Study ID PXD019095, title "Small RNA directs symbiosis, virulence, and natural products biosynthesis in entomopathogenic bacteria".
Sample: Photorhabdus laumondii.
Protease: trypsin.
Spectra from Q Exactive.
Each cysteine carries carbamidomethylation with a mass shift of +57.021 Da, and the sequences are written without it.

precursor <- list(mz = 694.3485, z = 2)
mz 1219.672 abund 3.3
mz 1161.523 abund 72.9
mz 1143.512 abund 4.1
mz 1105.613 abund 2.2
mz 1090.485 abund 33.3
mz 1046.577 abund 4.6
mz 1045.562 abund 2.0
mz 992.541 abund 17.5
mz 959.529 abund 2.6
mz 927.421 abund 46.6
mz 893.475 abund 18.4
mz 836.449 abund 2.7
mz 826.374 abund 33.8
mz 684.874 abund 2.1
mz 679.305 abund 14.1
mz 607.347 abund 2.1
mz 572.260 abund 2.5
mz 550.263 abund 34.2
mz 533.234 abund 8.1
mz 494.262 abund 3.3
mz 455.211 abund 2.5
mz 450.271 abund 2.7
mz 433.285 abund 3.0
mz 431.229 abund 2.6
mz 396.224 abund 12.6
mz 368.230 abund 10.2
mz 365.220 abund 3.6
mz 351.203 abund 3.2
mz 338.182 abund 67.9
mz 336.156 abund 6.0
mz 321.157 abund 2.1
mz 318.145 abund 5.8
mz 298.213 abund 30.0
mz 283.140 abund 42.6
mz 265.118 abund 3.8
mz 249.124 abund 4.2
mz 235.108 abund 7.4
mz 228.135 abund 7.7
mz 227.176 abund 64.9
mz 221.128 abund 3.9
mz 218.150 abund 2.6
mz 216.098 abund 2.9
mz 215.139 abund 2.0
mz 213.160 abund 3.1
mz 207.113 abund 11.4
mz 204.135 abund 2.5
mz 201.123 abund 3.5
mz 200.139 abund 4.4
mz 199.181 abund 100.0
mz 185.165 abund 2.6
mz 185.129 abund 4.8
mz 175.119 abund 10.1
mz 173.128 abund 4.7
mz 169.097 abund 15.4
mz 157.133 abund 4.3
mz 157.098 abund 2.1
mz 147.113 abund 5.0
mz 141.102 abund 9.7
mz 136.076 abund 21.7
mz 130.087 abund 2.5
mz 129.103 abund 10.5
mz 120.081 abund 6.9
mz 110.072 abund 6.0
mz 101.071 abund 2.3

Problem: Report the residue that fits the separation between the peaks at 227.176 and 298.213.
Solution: Observed 71.037, residue mass 71.037, matched to alanine (A).

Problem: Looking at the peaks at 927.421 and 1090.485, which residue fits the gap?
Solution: The peaks are 163.064 apart, matching tyrosine (Y) with residue mass 163.063.

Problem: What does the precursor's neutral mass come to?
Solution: 1386.682 Da, from (m/z − 1.00728) × 2.

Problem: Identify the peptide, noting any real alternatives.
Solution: LIAYTFEPDYR - 99%

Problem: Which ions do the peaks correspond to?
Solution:
- 199.181: a2
- 1161.523: y9
- 338.182: y2
- 227.176: b2
- 927.421: y7
- 550.263: y4
- 826.374: y6
- 1090.485: y8
- 298.213: b3
- 136.076: imm Y
- 679.305: y5
- 207.113: AY-CO internal
- 175.119: y1
- 533.234: y4-NH3
- 235.108: AY internal
- 120.081: imm F
- 336.156: AYT internal
- 318.145: AYT-H2O internal
- 185.129: IA internal
- 157.133: IA-CO internal
- 249.124: TF internal
- 1143.512: y9-H2O
- 221.128: TF-CO internal
- 265.118: YT internal
- 572.260: y9-H2O^2+
- 455.211: y7-H2O^2+
- 321.157: y2-NH3

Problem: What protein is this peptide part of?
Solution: Methyltransferase domain-containing protein (GPY51_07790, A0A6L9JKV0), residues 142 to 152.

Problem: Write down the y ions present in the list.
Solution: y1, y2, y4, y5, y6, y7, y8 and y9.

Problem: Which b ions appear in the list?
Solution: b2 and b3.